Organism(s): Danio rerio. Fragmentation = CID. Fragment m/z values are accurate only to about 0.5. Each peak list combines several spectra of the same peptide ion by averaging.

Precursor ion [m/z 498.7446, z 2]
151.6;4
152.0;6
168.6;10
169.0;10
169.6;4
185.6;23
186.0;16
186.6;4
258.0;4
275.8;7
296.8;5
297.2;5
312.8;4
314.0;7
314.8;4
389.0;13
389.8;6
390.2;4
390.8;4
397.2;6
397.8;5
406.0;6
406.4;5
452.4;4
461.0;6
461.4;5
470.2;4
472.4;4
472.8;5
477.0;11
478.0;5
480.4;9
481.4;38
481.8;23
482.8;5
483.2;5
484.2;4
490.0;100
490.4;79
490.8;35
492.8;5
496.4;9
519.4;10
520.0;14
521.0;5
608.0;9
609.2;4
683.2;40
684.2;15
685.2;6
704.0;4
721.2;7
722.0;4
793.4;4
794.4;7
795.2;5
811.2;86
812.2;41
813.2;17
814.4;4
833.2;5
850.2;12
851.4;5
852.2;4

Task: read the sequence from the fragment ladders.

The precursor ion (m/z 498.7446, charge 2+) has a neutral mass of 995.475 Da.

y series, read from the C-terminus, beginning at water plus a proton (19.018):
y 389.0: +370.0 = an unresolved gap
y 520.0: +131.0 = M
y 683.2: +163.2 = Y
y 811.2: +128.0 = K/Q
From the last y ion to the intact peptide (MH+): 185.3 = a gap that could be A + N, or G + K/Q

b series, reading in from the N-terminus, initial value a proton (1.007):
b2 185.6: +184.6 = a gap that could be A + L/I, or A + N
b3 314.0: +128.4 = K/Q
b4 477.0: +163.0 = Y
b5 608.0: +131.0 = M
b6 721.2: +113.2 = L/I
b7 850.2: +129.0 = E
What is left from the last b ion to MH+ less water: 128.3 = K/Q

That gives [gap 184.6](K/Q)YMLE(K/Q); these steps do not settle the rest. L = Leu or Ile.

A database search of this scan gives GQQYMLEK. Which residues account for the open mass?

- GQ: calculated 185.080, observed 184.6
Peptide mass: 995.475 Da (calculated).

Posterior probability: 0.99
Interpreted peaks: y3 = 389.0, y4 = 520.0, y5 = 683.2, y6 = 811.2, b2 = 185.6, b3 = 314.0, b4 = 477.0, b5 = 608.0, b6 = 721.2, b7 = 850.2, y2-H2O = 258.0, b2-NH3 = 169.0, b3-NH3 = 296.8, b7-NH3 = 833.2, parent-H2O++ = 490.0, parent-NH3++ = 490.4, b4 isotope = 478.0, y4 isotope = 521.0, y5 isotope = 684.2, y6 isotope = 812.2